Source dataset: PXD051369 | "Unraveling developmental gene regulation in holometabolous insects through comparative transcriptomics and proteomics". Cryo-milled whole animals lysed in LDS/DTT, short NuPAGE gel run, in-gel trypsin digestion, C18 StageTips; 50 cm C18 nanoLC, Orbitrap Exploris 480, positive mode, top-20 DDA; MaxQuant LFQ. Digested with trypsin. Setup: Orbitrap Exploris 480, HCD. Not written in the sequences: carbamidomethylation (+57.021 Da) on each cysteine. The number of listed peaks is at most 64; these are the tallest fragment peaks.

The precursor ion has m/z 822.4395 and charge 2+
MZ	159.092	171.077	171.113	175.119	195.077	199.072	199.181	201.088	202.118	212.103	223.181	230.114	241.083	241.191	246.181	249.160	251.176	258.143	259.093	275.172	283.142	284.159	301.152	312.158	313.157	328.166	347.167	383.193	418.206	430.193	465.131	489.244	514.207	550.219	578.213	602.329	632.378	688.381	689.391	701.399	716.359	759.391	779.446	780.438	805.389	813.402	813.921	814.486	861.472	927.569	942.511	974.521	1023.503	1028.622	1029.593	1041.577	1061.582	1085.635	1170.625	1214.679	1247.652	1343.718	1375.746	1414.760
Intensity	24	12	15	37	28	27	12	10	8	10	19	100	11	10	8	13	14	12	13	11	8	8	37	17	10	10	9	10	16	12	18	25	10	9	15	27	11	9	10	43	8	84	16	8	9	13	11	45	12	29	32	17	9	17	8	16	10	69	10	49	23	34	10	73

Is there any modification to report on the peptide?
No modifications to list.

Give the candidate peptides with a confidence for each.
TQAEEGTLIVLAAGDR, 90%

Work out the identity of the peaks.
175.119 y1, 201.088 int. AE, 202.118 a2, 212.103 b2-H2O, 230.114 b2, 241.083 int. EE-H2O, 259.093 int. EE, 283.142 b3-H2O, 301.152 b3, 347.167 y3, 418.206 y4, 430.193 b4, 489.244 y5, 602.329 y6, 701.399 y7, 813.921 precursor-NH3++, 814.486 y8, 927.569 y9, 1028.622 y10, 1085.635 y11, 1214.679 y12, 1343.718 y13, 1414.760 y14
Probable co-eluting peptide: QSEEEVYFSASVLR, 2+, precursor 822.40. Ions: 632.378 y6, 779.446 y7, 942.511 y8, 1041.577 y9, 1170.625 y10